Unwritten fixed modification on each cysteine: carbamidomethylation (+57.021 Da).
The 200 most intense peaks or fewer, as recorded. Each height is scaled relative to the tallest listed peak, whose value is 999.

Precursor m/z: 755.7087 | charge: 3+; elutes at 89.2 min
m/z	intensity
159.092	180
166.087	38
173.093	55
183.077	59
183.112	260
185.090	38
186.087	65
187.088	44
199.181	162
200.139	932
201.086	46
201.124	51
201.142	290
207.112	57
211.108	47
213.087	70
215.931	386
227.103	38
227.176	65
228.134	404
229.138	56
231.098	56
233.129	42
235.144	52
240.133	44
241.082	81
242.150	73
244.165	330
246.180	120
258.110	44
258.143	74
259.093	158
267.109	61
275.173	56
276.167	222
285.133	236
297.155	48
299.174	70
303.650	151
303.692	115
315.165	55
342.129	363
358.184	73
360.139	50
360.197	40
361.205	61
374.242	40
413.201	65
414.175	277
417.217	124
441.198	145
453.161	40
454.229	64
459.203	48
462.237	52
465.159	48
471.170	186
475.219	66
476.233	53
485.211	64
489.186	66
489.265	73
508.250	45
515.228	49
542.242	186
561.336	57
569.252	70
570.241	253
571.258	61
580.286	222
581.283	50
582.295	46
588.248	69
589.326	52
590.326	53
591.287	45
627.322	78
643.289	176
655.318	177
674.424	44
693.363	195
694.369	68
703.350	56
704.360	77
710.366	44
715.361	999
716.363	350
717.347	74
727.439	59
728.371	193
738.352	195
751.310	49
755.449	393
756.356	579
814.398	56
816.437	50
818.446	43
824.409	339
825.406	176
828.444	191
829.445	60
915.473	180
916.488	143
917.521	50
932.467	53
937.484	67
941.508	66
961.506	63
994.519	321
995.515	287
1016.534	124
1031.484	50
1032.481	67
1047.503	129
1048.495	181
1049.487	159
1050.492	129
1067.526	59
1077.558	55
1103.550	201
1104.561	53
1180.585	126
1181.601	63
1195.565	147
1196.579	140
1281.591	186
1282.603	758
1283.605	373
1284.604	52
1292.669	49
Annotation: y2 275.173, y3 374.242, y4 489.265, y6 715.361, y6²⁺ 358.184, y7 828.444, y8 915.473, y9 1016.534, y10 1103.550, b2 231.098, b3 360.139, b4 489.186, b5 588.248, b6 751.310, y2-NH3 258.143, b2-H2O 213.087, b3-H2O 342.129, b4-H2O 471.170, b5-H2O 570.241, int(PEDV) 441.198, int(PEDVQ) 569.252, y6 M+1 716.363, y7 M+1 829.445, y10 M+1 1104.561
Call: ETEEVYIQGLSTSLPEDVQK (prob. 99%)
Modifications: none
Molecular formula: C98H157N23O38
Mass error: -0.8 ppm
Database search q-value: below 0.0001
Taxon: Streptococcus mutans
Measured neutral mass: 2264.104 Da
Further peaks fit a co-eluting peptide: NISFDDINLDDVK (2+), giving b2 228.134, y2 246.180, b3 315.165, y3 361.205, b4 462.237, y4 476.233

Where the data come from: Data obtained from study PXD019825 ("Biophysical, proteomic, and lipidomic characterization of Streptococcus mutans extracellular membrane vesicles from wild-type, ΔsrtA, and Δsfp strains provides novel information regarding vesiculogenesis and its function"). Species of origin: Streptococcus mutans serotype C. Conditions of this sample: material: cytoplasmic membrane; medium: Terleckyj defined medium; genotype: wild type. The protein sample was treated with trypsin for digestion. The measurements were made on Q Exactive HF.